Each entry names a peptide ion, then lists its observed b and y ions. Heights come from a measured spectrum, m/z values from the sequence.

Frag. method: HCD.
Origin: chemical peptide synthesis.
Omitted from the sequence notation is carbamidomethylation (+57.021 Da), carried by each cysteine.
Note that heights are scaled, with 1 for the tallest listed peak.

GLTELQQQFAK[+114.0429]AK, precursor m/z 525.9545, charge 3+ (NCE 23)
- m/z:147.113, int:0.03, ann:y(1)
- m/z:171.113, int:0.19, ann:b(2)
- m/z:218.150, int:0.06, ann:y(2)
- m/z:266.166, int:0.01, ann:y(4)²⁺
- m/z:272.160, int:0.07, ann:b(3)
- m/z:339.700, int:0.05, ann:y(5)²⁺
- m/z:401.203, int:0.03, ann:b(4)
- m/z:403.730, int:0.03, ann:y(6)²⁺
- m/z:460.288, int:0.13, ann:y(3)
- m/z:467.759, int:0.04, ann:y(7)²⁺
- m/z:531.325, int:0.32, ann:y(4)
- m/z:531.788, int:0.09, ann:y(8)²⁺
- m/z:588.330, int:0.24, ann:y(9)²⁺
- m/z:642.346, int:0.03, ann:b(6)
- m/z:652.852, int:0.17, ann:y(10)²⁺
- m/z:678.393, int:0.35, ann:y(5)
- m/z:703.375, int:1.00, ann:y(11)²⁺
- m/z:770.404, int:0.02, ann:b(7)
- m/z:806.452, int:0.09, ann:y(6)
- m/z:898.463, int:0.03, ann:b(8)
- m/z:934.510, int:0.06, ann:y(7)
- m/z:1062.569, int:0.02, ann:y(8)

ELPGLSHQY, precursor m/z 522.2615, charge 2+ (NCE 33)
- m/z:182.081, int:0.09, ann:y(1)
- m/z:243.134, int:0.09, ann:b(2)
- m/z:310.140, int:0.08, ann:y(2)
- m/z:401.198, int:1.00, ann:y(7)²⁺
- m/z:447.199, int:0.12, ann:y(3)
- m/z:534.231, int:0.12, ann:y(4)
- m/z:647.315, int:0.06, ann:y(5)
- m/z:704.336, int:0.33, ann:y(6)
- m/z:801.389, int:0.52, ann:y(7)

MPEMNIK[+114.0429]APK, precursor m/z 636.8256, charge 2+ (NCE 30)
- m/z:147.113, int:0.06, ann:y(1)
- m/z:229.101, int:0.07, ann:b(2)
- m/z:244.166, int:0.25, ann:y(2)
- m/z:315.203, int:0.14, ann:y(3)
- m/z:358.143, int:0.22, ann:b(3)
- m/z:489.184, int:0.03, ann:b(4)
- m/z:522.779, int:0.02, ann:y(8)²⁺
- m/z:557.341, int:0.14, ann:y(4)
- m/z:571.305, int:1.00, ann:y(9)²⁺
- m/z:603.227, int:0.04, ann:b(5)
- m/z:670.425, int:0.08, ann:y(5)
- m/z:716.311, int:0.05, ann:b(6)
- m/z:784.468, int:0.19, ann:y(6)
- m/z:915.508, int:0.27, ann:y(7)
- m/z:958.448, int:0.03, ann:b(7)
- m/z:1029.486, int:0.06, ann:b(8)
- m/z:1044.551, int:0.27, ann:y(8)
- m/z:1141.603, int:0.22, ann:y(9)

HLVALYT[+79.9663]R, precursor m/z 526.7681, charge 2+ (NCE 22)
- m/z:175.119, int:0.16, ann:y(1)
- m/z:251.150, int:1.00, ann:b(2)
- m/z:350.219, int:0.26, ann:b(3)
- m/z:421.256, int:0.06, ann:b(4)
- m/z:534.340, int:0.06, ann:b(5)
- m/z:632.280, int:0.07, ann:y(4)
- m/z:697.403, int:0.05, ann:b(6)
- m/z:703.317, int:0.21, ann:y(5)
- m/z:802.386, int:0.81, ann:y(6)
- m/z:915.470, int:0.16, ann:y(7)

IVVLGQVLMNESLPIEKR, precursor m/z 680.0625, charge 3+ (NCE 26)
- m/z:175.119, int:0.02, ann:y(1)
- m/z:213.160, int:0.39, ann:b(2)
- m/z:303.214, int:0.01, ann:y(2)
- m/z:312.228, int:0.19, ann:b(3)
- m/z:425.312, int:0.04, ann:b(4)
- m/z:608.821, int:0.03, ann:y(10)²⁺
- m/z:610.392, int:0.02, ann:b(6)
- m/z:642.393, int:0.10, ann:y(5)
- m/z:665.363, int:0.09, ann:y(11)²⁺
- m/z:714.898, int:0.09, ann:y(12)²⁺
- m/z:755.477, int:0.01, ann:y(6)
- m/z:778.927, int:0.07, ann:y(13)²⁺
- m/z:807.438, int:0.73, ann:y(14)²⁺
- m/z:842.509, int:0.03, ann:y(7)
- m/z:863.980, int:0.52, ann:y(15)²⁺
- m/z:913.514, int:1.00, ann:y(16)²⁺
- m/z:963.048, int:0.11, ann:y(17)²⁺
- m/z:971.552, int:0.02, ann:y(8)
- m/z:1085.595, int:0.05, ann:y(9)
- m/z:1216.635, int:0.03, ann:y(10)
- m/z:1329.719, int:0.03, ann:y(11)

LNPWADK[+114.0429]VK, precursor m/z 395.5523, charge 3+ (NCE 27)
- m/z:147.113, int:0.25, ann:y(1)
- m/z:228.134, int:0.51, ann:b(2)
- m/z:246.181, int:0.16, ann:y(2)
- m/z:430.735, int:0.08, ann:y(6)²⁺
- m/z:479.261, int:1.00, ann:y(7)²⁺
- m/z:488.319, int:0.21, ann:y(3)
- m/z:536.283, int:0.08, ann:y(8)²⁺
- m/z:603.346, int:0.37, ann:y(4)
- m/z:674.383, int:0.91, ann:y(5)
- m/z:860.462, int:0.58, ann:y(6)

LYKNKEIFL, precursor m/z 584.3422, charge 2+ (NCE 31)
- m/z:132.102, int:0.30, ann:y(1)
- m/z:277.155, int:0.23, ann:b(2)
- m/z:279.170, int:1.00, ann:y(2)
- m/z:388.719, int:0.17, ann:b(6)²⁺
- m/z:445.261, int:0.17, ann:b(7)²⁺
- m/z:446.269, int:0.32, ann:y(7)²⁺
- m/z:518.795, int:0.21, ann:b(8)²⁺
- m/z:519.293, int:0.20, ann:b(4)
- m/z:527.800, int:0.39, ann:y(8)²⁺
- m/z:649.392, int:0.15, ann:y(5)
- m/z:763.435, int:0.32, ann:y(6)
- m/z:776.430, int:0.61, ann:b(6)
- m/z:889.514, int:0.40, ann:b(7)
- m/z:891.530, int:0.74, ann:y(7)
- m/z:1036.583, int:0.15, ann:b(8)
- m/z:1054.593, int:0.11, ann:y(8)